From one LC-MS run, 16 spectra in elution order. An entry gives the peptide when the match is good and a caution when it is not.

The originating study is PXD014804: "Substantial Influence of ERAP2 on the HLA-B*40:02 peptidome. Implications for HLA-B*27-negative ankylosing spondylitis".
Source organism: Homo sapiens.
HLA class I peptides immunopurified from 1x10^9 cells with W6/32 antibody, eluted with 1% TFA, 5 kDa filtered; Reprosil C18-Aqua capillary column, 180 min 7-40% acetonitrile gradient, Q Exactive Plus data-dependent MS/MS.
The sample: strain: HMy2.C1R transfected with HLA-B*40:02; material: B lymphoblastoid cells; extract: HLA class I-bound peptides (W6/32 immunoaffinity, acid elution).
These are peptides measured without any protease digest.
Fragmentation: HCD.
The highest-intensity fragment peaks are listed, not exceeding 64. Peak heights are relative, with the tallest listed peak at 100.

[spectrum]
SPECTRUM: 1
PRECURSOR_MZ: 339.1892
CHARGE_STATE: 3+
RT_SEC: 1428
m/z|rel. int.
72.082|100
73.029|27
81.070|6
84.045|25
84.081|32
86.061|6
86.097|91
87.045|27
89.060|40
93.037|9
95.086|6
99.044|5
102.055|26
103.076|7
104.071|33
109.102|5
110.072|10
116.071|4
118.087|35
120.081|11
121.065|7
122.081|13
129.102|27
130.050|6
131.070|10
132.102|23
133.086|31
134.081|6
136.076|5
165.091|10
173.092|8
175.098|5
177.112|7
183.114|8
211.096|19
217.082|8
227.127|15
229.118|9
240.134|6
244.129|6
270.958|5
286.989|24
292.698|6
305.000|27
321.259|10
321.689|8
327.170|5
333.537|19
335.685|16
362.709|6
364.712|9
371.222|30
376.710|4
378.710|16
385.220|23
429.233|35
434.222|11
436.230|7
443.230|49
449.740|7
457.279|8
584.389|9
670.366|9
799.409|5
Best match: KERGQAVEV - medium
Peaks accounted for:
m/z 72.082: imm. V
m/z 84.045: imm. E-H2O
m/z 84.081: imm. K-NH3
m/z 102.055: imm. E
m/z 118.087: y1
m/z 121.065: b2-NH3(2+)
m/z 229.118: y2-H2O
m/z 240.134: b2-H2O
m/z 327.170: b6-NH3(2+)
m/z 335.685: b6(2+)
m/z 376.710: b7-NH3(2+)
m/z 385.220: b7(2+)
m/z 449.740: b8(2+)
m/z 670.366: b6

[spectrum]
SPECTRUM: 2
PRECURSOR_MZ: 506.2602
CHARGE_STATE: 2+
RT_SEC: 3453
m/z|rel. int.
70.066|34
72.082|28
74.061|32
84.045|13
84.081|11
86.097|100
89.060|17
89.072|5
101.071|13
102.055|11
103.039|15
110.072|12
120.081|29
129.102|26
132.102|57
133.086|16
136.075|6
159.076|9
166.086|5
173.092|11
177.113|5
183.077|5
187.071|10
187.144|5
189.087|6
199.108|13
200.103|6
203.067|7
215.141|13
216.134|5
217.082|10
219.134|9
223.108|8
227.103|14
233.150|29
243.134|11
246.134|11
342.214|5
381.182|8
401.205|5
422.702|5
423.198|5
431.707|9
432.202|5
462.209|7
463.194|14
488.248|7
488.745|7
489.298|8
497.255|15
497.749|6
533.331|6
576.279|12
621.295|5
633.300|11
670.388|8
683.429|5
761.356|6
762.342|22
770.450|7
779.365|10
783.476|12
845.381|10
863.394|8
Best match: QDVHLGETL - medium
Peaks accounted for:
m/z 72.082: imm. V
m/z 74.061: imm. T
m/z 84.045: imm. E-H2O
m/z 86.097: imm. L/I
m/z 101.071: a1
m/z 102.055: imm. E
m/z 110.072: imm. H
m/z 132.102: y1
m/z 159.076: GE-CO internal
m/z 187.071: GE internal
m/z 215.141: y2-H2O
m/z 233.150: y2
m/z 381.182: b7-H2O(2+)
m/z 401.205: y4-H2O
m/z 431.707: b8-H2O(2+)
m/z 432.202: b8-NH3(2+)
m/z 462.209: b4-H2O
m/z 463.194: b4-NH3
m/z 497.255: precursor-H2O(2+)
m/z 497.749: precursor-NH3(2+)
m/z 576.279: b5-NH3
m/z 633.300: b6-NH3
m/z 761.356: b7-H2O
m/z 762.342: b7-NH3
m/z 779.365: b7
m/z 863.394: b8-NH3

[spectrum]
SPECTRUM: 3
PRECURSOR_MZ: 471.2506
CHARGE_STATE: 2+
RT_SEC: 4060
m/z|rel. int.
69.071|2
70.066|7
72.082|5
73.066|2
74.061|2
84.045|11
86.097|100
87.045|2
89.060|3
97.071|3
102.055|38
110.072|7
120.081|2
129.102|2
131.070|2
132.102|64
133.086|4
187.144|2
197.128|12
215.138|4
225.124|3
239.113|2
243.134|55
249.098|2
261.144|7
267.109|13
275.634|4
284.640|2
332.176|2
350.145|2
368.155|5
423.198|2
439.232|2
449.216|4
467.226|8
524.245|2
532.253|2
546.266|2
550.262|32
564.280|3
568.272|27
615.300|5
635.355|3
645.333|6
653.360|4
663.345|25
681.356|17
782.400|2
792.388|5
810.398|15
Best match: HETVTIEL - fairly high
Formula: C41H68N10O15 | Order taken from the database: H1-E2
Peaks accounted for:
m/z 72.082: imm. V
m/z 74.061: imm. T
m/z 84.045: imm. E-H2O
m/z 86.097: imm. L/I
m/z 102.055: imm. E
m/z 110.072: imm. H
m/z 132.102: y1
m/z 187.144: TI-CO internal
m/z 197.128: TI-H2O internal
m/z 215.138: TI internal
m/z 239.113: a2
m/z 243.134: y2-H2O
m/z 249.098: b2-H2O
m/z 261.144: y2
m/z 267.109: b2
m/z 275.634: b5-H2O(2+)
m/z 284.640: b5(2+)
m/z 332.176: b6-H2O(2+)
m/z 350.145: b3-H2O
m/z 368.155: b3
m/z 439.232: a4
m/z 449.216: b4-H2O
m/z 467.226: b4
m/z 550.262: b5-H2O
m/z 568.272: b5
m/z 653.360: a6
m/z 663.345: b6-H2O
m/z 681.356: b6
m/z 782.400: a7
m/z 792.388: b7-H2O
m/z 810.398: b7

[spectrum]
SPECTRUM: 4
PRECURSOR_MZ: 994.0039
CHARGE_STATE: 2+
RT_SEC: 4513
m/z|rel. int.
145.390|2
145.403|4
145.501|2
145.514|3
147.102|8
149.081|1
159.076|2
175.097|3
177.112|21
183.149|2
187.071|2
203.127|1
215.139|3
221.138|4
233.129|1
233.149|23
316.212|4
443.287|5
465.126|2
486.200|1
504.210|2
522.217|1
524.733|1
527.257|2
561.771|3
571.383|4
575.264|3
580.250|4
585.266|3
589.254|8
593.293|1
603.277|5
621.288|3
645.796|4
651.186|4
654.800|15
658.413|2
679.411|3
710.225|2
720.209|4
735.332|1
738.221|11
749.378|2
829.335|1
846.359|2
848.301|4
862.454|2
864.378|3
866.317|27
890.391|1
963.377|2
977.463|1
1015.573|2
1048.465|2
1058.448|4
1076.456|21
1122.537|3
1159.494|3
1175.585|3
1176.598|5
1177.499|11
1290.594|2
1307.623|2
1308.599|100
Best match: no confident match

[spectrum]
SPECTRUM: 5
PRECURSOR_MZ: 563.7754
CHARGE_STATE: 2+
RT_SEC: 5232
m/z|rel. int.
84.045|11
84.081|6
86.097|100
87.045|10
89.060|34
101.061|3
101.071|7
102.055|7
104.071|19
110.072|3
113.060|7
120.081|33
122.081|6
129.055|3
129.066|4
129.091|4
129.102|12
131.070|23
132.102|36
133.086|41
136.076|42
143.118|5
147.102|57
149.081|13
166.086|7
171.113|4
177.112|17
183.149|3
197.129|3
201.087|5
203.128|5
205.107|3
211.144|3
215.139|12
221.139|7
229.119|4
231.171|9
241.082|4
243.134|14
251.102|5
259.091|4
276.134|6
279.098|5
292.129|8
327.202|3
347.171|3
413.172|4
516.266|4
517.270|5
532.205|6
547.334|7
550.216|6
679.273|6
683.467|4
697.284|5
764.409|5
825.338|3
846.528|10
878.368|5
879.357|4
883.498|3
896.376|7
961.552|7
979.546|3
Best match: EEYQFQAVL - fairly high
Formula: C52H75N11O17 | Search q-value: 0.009 | Protein: Actin-related protein 6 (ACTR6, Q9GZN1) | Protein positions: 115-123 | Order taken from the database: Y3-Q4
Peaks accounted for:
m/z 84.045: imm. E-H2O
m/z 86.097: imm. L/I
m/z 101.071: imm. Q
m/z 102.055: a1
m/z 120.081: imm. F
m/z 132.102: y1
m/z 136.076: imm. Y
m/z 231.171: y2
m/z 241.082: b2-H2O
m/z 259.091: b2
m/z 347.171: FQA internal
m/z 532.205: b4-H2O
m/z 550.216: b4
m/z 679.273: b5-H2O
m/z 697.284: b5
m/z 825.338: b6
m/z 878.368: b7-H2O
m/z 879.357: b7-NH3
m/z 896.376: b7

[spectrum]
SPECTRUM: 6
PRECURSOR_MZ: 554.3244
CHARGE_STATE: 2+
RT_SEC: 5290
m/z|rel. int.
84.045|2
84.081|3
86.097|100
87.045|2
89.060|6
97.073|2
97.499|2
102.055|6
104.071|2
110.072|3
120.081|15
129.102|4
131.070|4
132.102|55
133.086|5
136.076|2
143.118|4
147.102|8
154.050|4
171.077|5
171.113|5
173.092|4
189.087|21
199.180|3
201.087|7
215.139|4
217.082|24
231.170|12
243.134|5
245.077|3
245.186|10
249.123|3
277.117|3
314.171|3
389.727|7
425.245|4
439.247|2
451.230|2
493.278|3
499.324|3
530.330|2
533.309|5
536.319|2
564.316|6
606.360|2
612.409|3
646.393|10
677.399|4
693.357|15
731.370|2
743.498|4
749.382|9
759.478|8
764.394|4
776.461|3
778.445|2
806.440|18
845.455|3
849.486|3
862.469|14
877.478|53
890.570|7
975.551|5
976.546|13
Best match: AEILHEIAVL - fairly high
Formula: C51H86N12O15 | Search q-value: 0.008 | Protein: Serine/threonine-protein kinase 17B (STK17B, O94768) | Protein positions: 75-84 | Order taken from the database: A1-E2, L4-H5
Peaks accounted for:
m/z 84.045: imm. E-H2O
m/z 86.097: imm. L/I
m/z 102.055: imm. E
m/z 110.072: imm. H
m/z 132.102: y1
m/z 143.118: AV-CO internal
m/z 171.113: AV internal
m/z 173.092: a2
m/z 201.087: b2
m/z 215.139: EI-CO internal
m/z 231.170: y2
m/z 243.134: EI internal
m/z 314.171: b3
m/z 439.247: b8(2+)
m/z 451.230: HEIA internal
m/z 493.278: EILH internal
m/z 536.319: a5
m/z 564.316: b5
m/z 693.357: b6
m/z 776.461: y7-H2O
m/z 778.445: a7
m/z 806.440: b7
m/z 849.486: a8
m/z 877.478: b8
m/z 976.546: b9
Probably mixed in: SEFGSKIILL [z=2] - b2 217.082, y2 245.186, y7 743.498, b7 749.382, b8 862.469, y8 890.570, b9 975.551

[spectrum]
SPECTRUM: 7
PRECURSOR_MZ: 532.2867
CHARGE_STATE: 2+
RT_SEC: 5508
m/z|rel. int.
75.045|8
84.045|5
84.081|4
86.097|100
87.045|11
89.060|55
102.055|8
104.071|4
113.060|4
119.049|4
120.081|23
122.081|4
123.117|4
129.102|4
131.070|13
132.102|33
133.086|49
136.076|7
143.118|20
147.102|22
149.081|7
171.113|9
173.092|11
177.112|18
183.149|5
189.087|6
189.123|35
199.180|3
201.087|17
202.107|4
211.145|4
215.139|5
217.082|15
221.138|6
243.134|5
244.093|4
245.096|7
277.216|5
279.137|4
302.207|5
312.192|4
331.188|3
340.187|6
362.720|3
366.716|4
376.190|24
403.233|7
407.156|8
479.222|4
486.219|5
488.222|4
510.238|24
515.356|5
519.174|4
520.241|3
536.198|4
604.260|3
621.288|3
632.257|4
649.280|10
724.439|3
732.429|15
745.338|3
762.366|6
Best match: IENEYIIGL - fairly high
Formula: C49H78N10O16 | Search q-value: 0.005 | Protein: F-box/LRR-repeat protein 5 (FBXL5, Q9UKA1) | Protein positions: 60-68 | Order taken from the database: I1-E2, N3-E4
Peaks accounted for:
m/z 84.045: imm. E-H2O
m/z 86.097: imm. L/I
m/z 102.055: imm. E
m/z 132.102: y1
m/z 136.076: imm. Y
m/z 171.113: y2-H2O
m/z 189.123: y2
m/z 215.139: a2
m/z 243.134: b2
m/z 302.207: y3
m/z 407.156: NEY internal
m/z 486.219: b4
m/z 520.241: NEYI internal
m/z 536.198: ENEY internal
m/z 621.288: a5
m/z 632.257: b5-NH3
m/z 649.280: b5
m/z 745.338: b6-NH3
m/z 762.366: b6

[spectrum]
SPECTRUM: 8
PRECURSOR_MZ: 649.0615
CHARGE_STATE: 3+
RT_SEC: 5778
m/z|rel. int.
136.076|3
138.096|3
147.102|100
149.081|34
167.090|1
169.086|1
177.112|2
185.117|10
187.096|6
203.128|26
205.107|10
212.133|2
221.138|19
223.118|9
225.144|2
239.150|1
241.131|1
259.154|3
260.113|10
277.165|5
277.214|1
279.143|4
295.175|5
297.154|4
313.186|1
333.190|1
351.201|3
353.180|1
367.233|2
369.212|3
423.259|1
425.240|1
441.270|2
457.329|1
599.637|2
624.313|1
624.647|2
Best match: no peptide assigned

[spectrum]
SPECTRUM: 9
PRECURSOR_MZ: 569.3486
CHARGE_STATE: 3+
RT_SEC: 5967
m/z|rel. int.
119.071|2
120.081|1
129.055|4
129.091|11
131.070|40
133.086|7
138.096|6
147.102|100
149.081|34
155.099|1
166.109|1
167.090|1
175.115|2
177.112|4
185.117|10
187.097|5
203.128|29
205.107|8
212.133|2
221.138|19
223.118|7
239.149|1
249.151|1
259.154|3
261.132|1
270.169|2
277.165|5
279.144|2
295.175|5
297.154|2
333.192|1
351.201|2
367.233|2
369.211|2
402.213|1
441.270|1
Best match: no confident match

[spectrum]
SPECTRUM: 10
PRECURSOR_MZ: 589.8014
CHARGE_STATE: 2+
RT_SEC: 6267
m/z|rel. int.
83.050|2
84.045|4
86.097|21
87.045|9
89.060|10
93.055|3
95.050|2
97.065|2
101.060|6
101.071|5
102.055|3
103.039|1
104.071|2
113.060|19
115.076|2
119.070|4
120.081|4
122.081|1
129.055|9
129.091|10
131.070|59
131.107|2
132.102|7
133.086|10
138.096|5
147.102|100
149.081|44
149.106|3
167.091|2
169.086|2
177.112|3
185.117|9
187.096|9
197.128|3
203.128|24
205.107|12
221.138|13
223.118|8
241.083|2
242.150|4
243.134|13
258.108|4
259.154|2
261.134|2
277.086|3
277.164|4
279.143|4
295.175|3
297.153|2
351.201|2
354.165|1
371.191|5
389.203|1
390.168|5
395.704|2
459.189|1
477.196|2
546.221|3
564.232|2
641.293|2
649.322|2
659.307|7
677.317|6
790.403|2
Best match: M[+15.9949]EISSILQEL - high
Formula: C50H87N11O19S | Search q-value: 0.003 | Order taken from the database: M1-E2, Q8-E9
Peaks accounted for:
m/z 84.045: imm. E-H2O
m/z 86.097: imm. L/I
m/z 101.071: imm. Q
m/z 102.055: imm. E
m/z 132.102: y1
m/z 243.134: y2-H2O
m/z 277.086: b2
m/z 371.191: y3-H2O
m/z 389.203: y3
m/z 390.168: b3
m/z 459.189: b4-H2O
m/z 477.196: b4
m/z 546.221: b5-H2O
m/z 564.232: b5
m/z 649.322: a6
m/z 659.307: b6-H2O
m/z 677.317: b6
m/z 790.403: b7

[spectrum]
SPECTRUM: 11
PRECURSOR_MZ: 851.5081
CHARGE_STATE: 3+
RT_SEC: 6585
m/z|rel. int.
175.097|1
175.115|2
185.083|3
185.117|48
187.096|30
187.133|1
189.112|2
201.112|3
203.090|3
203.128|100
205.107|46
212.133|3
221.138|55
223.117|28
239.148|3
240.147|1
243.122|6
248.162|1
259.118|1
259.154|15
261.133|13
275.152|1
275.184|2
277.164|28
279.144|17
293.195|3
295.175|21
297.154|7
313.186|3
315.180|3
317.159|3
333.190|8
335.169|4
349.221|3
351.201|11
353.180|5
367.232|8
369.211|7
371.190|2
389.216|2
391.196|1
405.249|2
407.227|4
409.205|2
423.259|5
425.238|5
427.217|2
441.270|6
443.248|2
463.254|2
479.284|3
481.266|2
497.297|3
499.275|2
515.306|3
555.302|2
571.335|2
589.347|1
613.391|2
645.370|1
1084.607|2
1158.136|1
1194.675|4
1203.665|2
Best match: not identified

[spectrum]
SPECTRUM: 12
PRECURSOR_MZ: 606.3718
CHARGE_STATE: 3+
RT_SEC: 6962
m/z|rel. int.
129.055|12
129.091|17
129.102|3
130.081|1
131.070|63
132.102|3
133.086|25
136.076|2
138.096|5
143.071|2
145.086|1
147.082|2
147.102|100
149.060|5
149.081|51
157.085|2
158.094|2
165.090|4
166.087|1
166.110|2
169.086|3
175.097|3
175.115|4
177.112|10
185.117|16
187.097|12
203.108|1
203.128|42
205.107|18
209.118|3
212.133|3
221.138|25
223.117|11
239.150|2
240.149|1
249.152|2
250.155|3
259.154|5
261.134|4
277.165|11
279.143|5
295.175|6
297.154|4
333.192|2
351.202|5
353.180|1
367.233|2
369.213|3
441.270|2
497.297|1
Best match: no confident match

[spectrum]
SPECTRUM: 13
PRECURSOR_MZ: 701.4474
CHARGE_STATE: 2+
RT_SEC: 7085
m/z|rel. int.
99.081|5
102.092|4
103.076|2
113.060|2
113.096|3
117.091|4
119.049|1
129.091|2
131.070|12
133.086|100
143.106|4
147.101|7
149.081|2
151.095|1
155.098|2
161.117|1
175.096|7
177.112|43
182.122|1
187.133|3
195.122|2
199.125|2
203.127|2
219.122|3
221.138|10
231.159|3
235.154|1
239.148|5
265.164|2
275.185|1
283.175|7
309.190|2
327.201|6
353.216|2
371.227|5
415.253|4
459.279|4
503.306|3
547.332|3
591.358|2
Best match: unknown

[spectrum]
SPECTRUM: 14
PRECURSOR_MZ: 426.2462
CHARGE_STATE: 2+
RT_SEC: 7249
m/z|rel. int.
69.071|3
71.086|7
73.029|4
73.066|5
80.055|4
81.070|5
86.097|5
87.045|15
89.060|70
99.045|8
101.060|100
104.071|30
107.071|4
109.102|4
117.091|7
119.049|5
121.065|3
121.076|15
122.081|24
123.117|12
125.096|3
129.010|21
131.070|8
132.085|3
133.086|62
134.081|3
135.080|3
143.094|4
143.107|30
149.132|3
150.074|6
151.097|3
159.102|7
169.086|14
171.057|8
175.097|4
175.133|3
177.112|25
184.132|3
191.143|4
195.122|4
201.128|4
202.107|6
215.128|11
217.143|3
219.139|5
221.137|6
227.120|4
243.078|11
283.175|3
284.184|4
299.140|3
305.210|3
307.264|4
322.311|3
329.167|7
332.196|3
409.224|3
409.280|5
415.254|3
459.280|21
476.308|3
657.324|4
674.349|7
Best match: no peptide assigned

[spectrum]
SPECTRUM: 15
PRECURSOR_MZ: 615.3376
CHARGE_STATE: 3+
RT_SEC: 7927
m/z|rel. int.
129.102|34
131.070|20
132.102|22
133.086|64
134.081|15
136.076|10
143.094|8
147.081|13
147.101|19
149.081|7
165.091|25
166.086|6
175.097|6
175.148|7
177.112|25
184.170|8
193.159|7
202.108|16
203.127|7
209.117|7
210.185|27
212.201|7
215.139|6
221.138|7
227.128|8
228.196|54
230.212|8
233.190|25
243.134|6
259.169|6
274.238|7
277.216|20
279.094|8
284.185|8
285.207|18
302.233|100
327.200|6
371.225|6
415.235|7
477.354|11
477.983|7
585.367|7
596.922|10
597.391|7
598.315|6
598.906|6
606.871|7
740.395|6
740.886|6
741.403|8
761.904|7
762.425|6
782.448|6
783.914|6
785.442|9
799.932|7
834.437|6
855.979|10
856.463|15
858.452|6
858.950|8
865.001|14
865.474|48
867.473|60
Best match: no confident match

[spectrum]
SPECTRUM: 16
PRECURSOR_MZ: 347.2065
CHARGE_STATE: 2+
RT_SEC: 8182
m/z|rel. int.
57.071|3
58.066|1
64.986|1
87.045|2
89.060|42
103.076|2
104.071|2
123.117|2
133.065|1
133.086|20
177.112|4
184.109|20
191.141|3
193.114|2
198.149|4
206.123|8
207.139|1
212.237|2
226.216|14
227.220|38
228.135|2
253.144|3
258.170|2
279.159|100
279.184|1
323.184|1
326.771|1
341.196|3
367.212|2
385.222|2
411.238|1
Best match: not identified